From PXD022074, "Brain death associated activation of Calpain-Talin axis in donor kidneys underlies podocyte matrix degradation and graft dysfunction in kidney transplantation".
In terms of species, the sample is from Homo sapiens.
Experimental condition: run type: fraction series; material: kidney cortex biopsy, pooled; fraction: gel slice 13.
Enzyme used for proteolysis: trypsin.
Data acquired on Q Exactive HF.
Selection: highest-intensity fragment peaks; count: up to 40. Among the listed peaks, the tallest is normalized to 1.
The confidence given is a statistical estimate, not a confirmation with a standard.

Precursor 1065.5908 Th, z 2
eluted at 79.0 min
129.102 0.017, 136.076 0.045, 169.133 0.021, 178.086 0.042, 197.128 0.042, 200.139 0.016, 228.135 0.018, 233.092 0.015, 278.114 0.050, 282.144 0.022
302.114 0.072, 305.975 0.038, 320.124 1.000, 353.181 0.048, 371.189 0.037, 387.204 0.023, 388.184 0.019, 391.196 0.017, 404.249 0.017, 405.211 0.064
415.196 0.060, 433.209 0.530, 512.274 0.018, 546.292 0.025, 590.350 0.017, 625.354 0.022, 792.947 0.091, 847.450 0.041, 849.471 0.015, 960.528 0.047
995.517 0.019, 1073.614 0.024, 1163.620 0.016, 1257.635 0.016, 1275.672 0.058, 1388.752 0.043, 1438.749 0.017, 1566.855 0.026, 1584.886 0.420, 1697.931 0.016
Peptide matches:
#1 (ac)-YNIIPVLSDILQESVKEK - likely, 80%
Neutral mass: 2129.167 Da
Fragment ions: 129.102 y1-H2O+, 136.076 Y immonium, 169.133 int. PV-CO, 178.086 a1+, 197.128 int. PV, 200.139 int. NI-CO, 228.135 int. NI, 302.114 b2-H2O+, 320.124 b2+, 353.181 int. LQE-H2O, 371.189 int. LQE, 404.249 y3+, 405.211 a3+, 415.196 b3-H2O+, 433.209 b3+, 512.274 int. PVLSD, 546.292 b4+, 590.350 y5+, 625.354 int. PVLSDI, 792.947 y14++, 847.450 y7+, 849.471 y15++, 960.528 y8+, 1073.614 y9+, 1275.672 y11+, 1388.752 y12+, 1566.855 y14-H2O+, 1584.886 y14+